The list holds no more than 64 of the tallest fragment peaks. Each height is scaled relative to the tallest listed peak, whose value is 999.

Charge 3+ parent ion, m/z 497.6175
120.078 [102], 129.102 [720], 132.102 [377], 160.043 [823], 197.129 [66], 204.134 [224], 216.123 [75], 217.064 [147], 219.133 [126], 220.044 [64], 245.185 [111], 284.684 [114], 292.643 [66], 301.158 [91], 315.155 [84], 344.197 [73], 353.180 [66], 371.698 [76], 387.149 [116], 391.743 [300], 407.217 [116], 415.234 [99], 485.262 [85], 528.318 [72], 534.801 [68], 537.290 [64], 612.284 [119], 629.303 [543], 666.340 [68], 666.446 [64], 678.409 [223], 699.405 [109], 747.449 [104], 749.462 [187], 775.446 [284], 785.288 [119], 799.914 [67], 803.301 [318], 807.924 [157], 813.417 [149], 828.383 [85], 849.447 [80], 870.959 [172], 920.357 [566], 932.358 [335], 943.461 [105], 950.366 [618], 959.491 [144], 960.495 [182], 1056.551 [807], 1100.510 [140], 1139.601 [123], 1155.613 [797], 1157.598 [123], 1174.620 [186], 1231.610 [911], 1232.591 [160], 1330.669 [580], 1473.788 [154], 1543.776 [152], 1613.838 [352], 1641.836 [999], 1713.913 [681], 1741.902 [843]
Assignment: KEFSHIAFLTIKG (99%)
Modifications: none
Calculated monoisotopic mass: 1489.8293 Da
Mass error: +0.9 ppm
Source protein: Lysosomal protective protein (CTSA, P10619)
Protein positions: 442-454
Neutral mass: 1489.831 Da
Ions assigned: 120.078 = immonium F, 204.134 = y(2), 315.155 = b(5) 2+, 371.698 = b(6) 2+, 407.217 = b(7) 2+, 537.290 = b(9) 2+, 612.284 = b(5)-NH3, 629.303 = b(5), 678.409 = y(6), 699.405 = b(12)-H2O 2+, 749.462 = y(7), 813.417 = b(7), 943.461 = b(8)-NH3, 960.495 = b(8), 1056.551 = b(9)-NH3, 1157.598 = b(10)-NH3, 1174.620 = b(10)

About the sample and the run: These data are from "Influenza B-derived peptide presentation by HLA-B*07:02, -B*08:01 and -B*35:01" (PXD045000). The specimen is from Homo sapiens. The sample: strain: C1R.B*07:02; material: B-lymphoblastoid cells; genotype: transfected with HLA-B*07:02; treatment: uninfected; extract: HLA class I peptides immunopurified with W6/32 antibody; fraction: pool 5. These peptides were analyzed without prior protease digestion. The experiment used Q Exactive as its mass spectrometer.